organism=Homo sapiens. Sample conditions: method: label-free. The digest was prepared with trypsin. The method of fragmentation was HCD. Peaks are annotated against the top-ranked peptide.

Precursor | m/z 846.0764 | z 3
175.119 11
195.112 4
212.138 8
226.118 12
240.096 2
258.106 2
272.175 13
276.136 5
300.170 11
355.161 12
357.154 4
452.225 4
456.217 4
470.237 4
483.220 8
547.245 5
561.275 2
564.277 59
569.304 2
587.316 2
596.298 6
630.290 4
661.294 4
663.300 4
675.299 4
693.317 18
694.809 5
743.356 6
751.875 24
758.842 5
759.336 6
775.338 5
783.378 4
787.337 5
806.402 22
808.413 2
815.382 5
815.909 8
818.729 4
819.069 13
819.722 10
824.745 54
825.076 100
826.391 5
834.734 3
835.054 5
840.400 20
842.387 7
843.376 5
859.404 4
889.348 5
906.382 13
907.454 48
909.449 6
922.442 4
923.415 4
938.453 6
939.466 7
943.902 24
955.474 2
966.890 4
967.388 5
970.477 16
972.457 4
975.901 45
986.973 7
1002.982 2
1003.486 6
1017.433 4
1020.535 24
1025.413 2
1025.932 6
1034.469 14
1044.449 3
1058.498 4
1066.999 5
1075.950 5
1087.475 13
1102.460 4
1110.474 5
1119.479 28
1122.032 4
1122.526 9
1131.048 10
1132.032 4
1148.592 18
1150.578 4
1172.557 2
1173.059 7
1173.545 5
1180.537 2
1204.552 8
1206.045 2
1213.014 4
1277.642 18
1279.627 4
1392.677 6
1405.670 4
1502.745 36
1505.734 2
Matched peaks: {"precursor-CH4SO³⁺ M+1": 825.076, "y4": 564.277, "precursor-CH4SO³⁺": 824.745, "y7": 907.454, "y12": 1502.745, "y8": 1020.535, "y12²⁺": 751.875, "y6": 806.402, "precursor-NH3³⁺": 840.400, "y5": 693.317, "y9": 1148.592, "y10": 1277.642, "b8-CH4SO": 970.477, "b8": 1034.469, "b7": 906.382, "int. PQE": 355.161, "int. PQ": 226.118, "y1": 175.119, "y18²⁺": 1131.048, "y18-NH3²⁺": 1122.526, "b2-CH4SO": 212.138, "y19²⁺": 1204.552, "int. PQEQ": 483.220, "b19-NH3²⁺": 1173.059, "b16²⁺": 986.973, "y15²⁺": 938.453, "int. PQEQL": 596.298, "y12-NH3²⁺": 743.356, "y4-NH3": 547.245, "b7-NH3": 889.348, "b12²⁺": 758.842, "b11²⁺": 694.809, "y17²⁺": 1066.999, "b13²⁺": 815.382, "b2": 276.136, "b6": 775.338, "b15²⁺": 922.442, "b8-NH3": 1017.433, "y17-NH3²⁺": 1058.498, "y5-H2O": 675.299, "y18-H2O²⁺": 1122.032, "b5": 661.294, "y11": 1405.670, "b10²⁺": 630.290, "y16²⁺": 1002.982, "int. QE-H2O": 240.096, "int. QE": 258.106, "b19-H2O²⁺": 1172.557}
Interpretation: KM[Oxidation]QQENMKPQEQLTLEPYER
Confidence: firm, 99%
Calculated mass: 2535.2098 Da
Error: -0.9 ppm
Share of listed intensity explained: 66%
Cleavages seen: 17 of 19
Source protein: rRNA 2'-O-methyltransferase fibrillarin (FBL, P22087)
Protein positions: 285-304
Residues whose order the peaks leave open: P17-E19